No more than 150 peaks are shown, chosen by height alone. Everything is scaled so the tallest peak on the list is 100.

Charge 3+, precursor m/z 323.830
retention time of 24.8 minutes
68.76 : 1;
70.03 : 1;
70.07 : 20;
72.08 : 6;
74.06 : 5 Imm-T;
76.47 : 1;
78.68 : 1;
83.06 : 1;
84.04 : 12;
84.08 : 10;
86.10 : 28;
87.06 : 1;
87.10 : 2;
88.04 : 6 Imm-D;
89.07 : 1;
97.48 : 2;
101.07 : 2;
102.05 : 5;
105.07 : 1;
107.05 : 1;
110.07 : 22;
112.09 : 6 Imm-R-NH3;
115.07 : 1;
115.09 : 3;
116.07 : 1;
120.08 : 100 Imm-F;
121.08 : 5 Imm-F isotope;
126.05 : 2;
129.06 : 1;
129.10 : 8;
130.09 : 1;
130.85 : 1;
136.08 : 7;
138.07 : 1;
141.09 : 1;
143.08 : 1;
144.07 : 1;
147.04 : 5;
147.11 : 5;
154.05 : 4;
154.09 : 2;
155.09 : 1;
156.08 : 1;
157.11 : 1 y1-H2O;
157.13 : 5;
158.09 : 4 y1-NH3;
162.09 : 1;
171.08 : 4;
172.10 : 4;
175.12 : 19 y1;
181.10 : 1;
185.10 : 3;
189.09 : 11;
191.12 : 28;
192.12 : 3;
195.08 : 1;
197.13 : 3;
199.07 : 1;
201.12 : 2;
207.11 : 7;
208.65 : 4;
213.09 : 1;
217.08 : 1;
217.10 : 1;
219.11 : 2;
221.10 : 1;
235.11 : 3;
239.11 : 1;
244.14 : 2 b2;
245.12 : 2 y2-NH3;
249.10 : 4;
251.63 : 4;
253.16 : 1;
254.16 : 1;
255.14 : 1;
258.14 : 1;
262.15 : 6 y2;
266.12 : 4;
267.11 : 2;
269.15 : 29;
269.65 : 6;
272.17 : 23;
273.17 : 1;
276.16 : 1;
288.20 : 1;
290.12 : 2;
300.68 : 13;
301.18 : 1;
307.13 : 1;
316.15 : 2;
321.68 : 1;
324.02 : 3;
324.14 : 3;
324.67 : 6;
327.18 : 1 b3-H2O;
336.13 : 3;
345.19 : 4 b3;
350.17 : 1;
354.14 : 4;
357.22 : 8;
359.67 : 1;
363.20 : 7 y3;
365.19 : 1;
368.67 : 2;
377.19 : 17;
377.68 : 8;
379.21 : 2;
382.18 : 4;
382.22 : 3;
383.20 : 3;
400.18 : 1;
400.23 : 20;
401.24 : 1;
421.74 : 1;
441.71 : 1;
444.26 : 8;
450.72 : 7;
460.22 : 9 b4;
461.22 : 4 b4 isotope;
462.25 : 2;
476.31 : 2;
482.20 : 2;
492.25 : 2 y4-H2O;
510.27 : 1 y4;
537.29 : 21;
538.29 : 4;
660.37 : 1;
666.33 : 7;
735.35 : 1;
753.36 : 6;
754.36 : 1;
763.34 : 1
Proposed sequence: RSTDFTSR, very high, 99%
Modified residues: none; Intensity explained: 26%; Cleavages seen: 6 of 7; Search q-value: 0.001; Protein: ATP-dependent RNA helicase DHX15 (Dhx15, O35286); Position in protein: 676-683; Taxon: Mus musculus; Measured neutral mass: 968.468 Da

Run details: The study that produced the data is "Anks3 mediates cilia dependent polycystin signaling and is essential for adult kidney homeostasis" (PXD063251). Material from Mus musculus was analysed. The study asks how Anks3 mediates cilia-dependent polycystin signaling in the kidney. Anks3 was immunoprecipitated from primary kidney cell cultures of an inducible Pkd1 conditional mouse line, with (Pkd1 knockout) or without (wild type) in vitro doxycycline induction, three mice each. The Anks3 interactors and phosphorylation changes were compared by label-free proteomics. Experimental condition: strain: Pkd1 flox/flox; Pax8rtTA; TetOCre; material: primary kidney cell culture; extract: anti-Anks3 immunoprecipitate, 75 kDa gel band. enzyme=trypsin. These spectra were measured on Q Exactive Plus.